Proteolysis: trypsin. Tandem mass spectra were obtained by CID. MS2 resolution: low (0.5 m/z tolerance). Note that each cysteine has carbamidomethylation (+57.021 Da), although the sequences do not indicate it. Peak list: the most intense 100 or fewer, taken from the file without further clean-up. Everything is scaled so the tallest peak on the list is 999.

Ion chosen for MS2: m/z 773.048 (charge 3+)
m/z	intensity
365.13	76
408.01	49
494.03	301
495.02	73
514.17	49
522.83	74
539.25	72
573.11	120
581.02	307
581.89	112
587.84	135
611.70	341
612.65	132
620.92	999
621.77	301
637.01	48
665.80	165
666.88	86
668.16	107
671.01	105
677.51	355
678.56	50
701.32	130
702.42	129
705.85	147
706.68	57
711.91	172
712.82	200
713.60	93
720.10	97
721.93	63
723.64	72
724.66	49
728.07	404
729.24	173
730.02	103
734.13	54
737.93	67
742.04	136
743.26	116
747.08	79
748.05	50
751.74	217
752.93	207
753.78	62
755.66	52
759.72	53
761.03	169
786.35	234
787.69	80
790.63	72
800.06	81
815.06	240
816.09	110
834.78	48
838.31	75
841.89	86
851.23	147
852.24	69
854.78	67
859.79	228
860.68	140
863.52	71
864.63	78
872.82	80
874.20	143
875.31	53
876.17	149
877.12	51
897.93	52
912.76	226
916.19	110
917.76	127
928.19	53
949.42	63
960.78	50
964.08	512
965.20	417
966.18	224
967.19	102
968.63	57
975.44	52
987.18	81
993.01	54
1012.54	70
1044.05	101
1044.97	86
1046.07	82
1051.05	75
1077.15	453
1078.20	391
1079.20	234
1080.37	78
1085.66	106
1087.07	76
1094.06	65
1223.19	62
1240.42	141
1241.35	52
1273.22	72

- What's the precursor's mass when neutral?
  2316.122 Da; that is (m/z − 1.00728) times 3.

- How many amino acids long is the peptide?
  21 residues.

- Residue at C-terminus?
  Lysine, K.

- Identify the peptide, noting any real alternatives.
  LAMQEFMILPVGATSFSEAM[Oxidation]K (prob. 0.99)

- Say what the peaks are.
  y4 = 494.03; y4 iso1 = 495.02; b5 = 573.11; y5 = 581.02; y5 iso1 = 581.89; b10++ = 587.84; y12-H2O++ = 611.70; y12++ = 620.92; b12++ = 665.80; y13++ = 677.51; b13++ = 701.32; b6 = 720.10; y6 = 728.07; y6 iso1 = 729.24; b14++ = 751.74; b15-H2O++ = 786.35; y7 = 815.06; y7 iso1 = 816.09; b7 = 851.23; b7 iso1 = 852.24; b16-H2O++ = 859.79; y16++ = 872.82; y8 = 916.19; b8 = 964.08; y9 = 987.18; y10 = 1044.05; y10 iso1 = 1044.97; b9 or b20-H2O++ = 1077.15; b20++ = 1085.66; y12 = 1240.42; y12 iso1 = 1241.35

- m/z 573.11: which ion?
  m/z 573.11 corresponds to b5, i.e. the first 5 residues (LAMQE), charge 1+.

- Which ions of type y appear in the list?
  y4, y5, y6, y7, y8, y9, y10, y12, y13 and y16.

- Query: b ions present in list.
  b5, b6, b7, b8, b10, b12, b13, b14 and b20.

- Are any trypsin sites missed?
  Zero.